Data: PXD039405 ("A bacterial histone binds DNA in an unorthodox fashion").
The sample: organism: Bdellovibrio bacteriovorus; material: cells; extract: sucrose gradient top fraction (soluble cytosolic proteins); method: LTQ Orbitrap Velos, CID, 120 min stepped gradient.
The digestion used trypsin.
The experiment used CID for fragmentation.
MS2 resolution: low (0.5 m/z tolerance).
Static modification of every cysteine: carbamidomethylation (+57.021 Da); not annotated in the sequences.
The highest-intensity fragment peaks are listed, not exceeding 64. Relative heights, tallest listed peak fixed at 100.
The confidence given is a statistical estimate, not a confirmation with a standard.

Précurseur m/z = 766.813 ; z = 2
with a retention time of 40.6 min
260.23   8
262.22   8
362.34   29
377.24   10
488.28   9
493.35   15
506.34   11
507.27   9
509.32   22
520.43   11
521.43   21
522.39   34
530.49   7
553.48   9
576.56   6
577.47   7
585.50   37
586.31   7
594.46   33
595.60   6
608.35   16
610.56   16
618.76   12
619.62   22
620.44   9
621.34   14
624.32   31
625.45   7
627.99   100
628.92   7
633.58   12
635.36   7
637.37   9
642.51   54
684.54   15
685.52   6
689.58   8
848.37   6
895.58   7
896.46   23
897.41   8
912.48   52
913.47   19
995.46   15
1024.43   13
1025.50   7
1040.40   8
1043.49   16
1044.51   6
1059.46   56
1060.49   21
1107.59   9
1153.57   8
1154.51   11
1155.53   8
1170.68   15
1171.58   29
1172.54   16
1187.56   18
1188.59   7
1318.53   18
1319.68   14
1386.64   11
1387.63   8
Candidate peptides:
1. TLMQM[Oxidation]CQDM[Oxidation]SQK [0.75]
2. TLM[Oxidation]QM[Oxidation]CQDMSQK [0.10]
3. TLM[Oxidation]QMCQDM[Oxidation]SQK [0.10]
Measured neutral mass: 1531.611 Da
Ions assigned, taking the likeliest candidate: 362.34: y3, 509.32: y4, 624.32: y5, 912.48: y7, 1059.46: y8, 530.49: y8^2+, 1187.56: y9, 594.46: y9^2+, 1318.53: y10, 621.34: b5, 1024.43: b8, 1171.58: b9, 1386.64: b11, 521.43: y8-H2O^2+, 585.50: y9-H2O^2+, 1153.57: b9-H2O, 1154.51: b9-NH3, 625.45: y5 isotope, 913.47: y7 isotope, 1025.50: b8 isotope, 1060.49: y8 isotope, 1155.53: b9-NH3 isotope, 1172.54: b9 isotope, 1188.59: y9 isotope, 1319.68: y10 isotope, 1387.63: b11 isotope